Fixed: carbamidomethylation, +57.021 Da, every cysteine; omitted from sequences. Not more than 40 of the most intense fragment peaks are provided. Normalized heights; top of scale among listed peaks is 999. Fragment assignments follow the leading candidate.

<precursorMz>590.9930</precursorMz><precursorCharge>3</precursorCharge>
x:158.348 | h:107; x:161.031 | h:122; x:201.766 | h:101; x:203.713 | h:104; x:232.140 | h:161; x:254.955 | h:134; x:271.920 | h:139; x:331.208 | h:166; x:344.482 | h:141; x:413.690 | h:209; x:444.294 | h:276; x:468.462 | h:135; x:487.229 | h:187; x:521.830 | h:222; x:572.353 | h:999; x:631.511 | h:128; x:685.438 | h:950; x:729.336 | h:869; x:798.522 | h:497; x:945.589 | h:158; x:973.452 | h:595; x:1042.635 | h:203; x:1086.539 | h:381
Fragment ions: 572.35 = y4, 685.44 = y5, 973.45 = b11, 798.52 = y6, 1086.54 = b12
Candidates, best first:
  GVQDGFAPGSGLLRLQR [0.55]
Observed mass: 1769.957 Da

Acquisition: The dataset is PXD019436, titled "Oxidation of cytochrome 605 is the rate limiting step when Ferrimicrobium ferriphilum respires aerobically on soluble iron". The sample under study is from Ferrimicrobium acidiphilum DSM 19497. Sample conditions: strain: DSM 19497; material: cells. Cleavage enzyme: trypsin. Setup: Orbitrap Fusion, HCD.